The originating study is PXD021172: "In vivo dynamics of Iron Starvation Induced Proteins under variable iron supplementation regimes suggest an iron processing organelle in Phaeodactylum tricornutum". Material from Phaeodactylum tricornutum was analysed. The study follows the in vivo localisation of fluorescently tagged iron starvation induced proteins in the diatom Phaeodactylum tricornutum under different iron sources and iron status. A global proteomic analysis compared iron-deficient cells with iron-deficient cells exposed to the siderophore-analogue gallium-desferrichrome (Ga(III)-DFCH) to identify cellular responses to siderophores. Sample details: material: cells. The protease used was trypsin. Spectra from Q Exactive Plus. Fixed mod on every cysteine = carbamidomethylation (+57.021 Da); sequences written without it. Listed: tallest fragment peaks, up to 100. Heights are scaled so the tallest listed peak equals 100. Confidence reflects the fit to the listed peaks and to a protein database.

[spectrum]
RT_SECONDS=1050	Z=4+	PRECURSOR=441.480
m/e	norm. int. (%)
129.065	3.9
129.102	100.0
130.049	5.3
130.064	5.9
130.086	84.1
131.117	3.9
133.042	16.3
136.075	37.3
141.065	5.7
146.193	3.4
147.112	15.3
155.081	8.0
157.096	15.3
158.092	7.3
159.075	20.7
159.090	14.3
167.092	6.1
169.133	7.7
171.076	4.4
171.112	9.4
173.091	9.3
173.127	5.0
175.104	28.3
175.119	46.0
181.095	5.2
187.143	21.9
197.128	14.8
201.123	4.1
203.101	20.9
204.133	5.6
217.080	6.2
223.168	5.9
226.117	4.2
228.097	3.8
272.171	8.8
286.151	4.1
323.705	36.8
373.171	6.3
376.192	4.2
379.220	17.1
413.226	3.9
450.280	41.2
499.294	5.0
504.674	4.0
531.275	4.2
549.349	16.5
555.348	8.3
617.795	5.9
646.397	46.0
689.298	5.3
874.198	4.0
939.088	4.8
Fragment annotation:
y1 175.12
y3 450.28
y4 549.35
y5 646.40
y5(2+) 323.71
y11(2+) 617.80
b2 203.10
y1-17 158.09
y6-18(2+) 379.22
a2 175.10
Suggested sequence: TTPTKADTGDEPVFKR
ID confidence: 0.90
PTMs: none; Elemental formula: C76H123N21O27; Bonds covered: 6 of 15; Source protein: Uncharacterized protein (PTTT1_LOCUS21643, A0A8J9TC87); Residues: 162-177; Taxon: Phaeodactylum tricornutum